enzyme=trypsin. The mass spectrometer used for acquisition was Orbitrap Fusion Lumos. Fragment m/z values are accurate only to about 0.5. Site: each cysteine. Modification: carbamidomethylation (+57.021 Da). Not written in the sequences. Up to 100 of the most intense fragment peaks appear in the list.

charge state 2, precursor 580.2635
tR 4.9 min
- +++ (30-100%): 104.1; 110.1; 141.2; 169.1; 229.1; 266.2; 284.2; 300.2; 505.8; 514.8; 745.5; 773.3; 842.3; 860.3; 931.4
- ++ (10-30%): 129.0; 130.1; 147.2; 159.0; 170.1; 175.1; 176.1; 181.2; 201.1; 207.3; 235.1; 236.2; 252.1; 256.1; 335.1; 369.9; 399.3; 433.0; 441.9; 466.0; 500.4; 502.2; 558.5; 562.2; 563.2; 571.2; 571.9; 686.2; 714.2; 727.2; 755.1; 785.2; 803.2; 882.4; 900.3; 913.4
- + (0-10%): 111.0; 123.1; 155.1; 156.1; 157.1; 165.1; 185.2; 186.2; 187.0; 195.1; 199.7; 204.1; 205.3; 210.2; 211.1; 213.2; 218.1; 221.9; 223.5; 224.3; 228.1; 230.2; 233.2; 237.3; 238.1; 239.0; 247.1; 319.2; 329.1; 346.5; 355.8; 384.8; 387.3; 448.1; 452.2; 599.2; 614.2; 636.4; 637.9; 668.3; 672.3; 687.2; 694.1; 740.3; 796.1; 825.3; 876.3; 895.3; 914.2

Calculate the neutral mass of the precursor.
Taking the proton mass 1.00728 off the m/z and then multiplying by 2 gives 1158.512 Da.

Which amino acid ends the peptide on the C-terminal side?
K, that is, lysine.

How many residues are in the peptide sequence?
Length: 10 residues.

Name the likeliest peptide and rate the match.
1) MPASSWTDHK	0.99

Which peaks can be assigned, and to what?
y(9)^2+ 514.8; y(2) 284.2; y(7) 860.3; y(8) 931.4; Imm-H 110.1; y(2)-H2O 266.2; b(3) 300.2; y(6) 773.3; b(2) 229.1; a(2) 201.1; y(1)-H2O 129.0; y(5) 686.2; precursor-H2O^2+ 571.2; y(1) 147.2; Imm-W 159.0; y(3) 399.3; y(6)^2+ 387.3; y(5)-H2O 668.3; b(8) 876.3; y(5) 13C 687.2; b(2)-H2O 211.1

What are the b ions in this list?
b2, b3 and b8.